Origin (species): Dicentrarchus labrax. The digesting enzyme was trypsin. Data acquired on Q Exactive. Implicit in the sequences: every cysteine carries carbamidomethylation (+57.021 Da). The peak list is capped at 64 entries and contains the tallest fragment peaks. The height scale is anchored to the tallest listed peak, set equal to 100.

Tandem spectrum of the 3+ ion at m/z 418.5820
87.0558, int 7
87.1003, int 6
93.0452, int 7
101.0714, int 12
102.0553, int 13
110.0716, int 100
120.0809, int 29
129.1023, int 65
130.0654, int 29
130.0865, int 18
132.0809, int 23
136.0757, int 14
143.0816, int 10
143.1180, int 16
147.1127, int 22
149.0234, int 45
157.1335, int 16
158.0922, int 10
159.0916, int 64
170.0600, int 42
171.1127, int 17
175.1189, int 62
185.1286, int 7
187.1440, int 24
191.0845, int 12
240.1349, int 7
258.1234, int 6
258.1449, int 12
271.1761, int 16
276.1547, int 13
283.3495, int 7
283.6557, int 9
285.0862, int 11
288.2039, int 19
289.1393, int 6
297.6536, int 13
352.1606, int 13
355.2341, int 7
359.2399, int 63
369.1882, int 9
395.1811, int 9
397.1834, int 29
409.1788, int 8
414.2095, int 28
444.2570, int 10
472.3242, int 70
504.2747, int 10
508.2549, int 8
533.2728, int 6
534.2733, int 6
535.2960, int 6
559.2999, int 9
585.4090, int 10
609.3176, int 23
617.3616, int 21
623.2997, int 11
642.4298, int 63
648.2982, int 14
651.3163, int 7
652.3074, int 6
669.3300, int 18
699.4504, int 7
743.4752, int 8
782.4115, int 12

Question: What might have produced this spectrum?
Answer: KGNNPTGLLALR [confident]

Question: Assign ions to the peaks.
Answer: 175.1189 y1, 288.2039 y2, 359.2399 y3, 472.3242 y4, 585.4090 y5, 642.4298 y6, 743.4752 y7, 414.2095 b4, 669.3300 b7, 782.4115 b8, 158.0922 y1-NH3, 271.1761 y2-NH3, 397.1834 b4-NH3, 297.6536 b6-H2O++, 651.3163 b7-H2O, 652.3074 b7-NH3, 355.2341 int. GLLA, 87.0558 Imm-N

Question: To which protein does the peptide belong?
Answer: Adducin 3 (gamma) b (add3b, A0A8C4NVS9), residues 83 to 94 (not unique: other genes encoding it, 10).

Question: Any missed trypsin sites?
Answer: Missed cleavages: 1; C-terminal to K1.

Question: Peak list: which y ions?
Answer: y1, y2, y3, y4, y5, y6 and y7.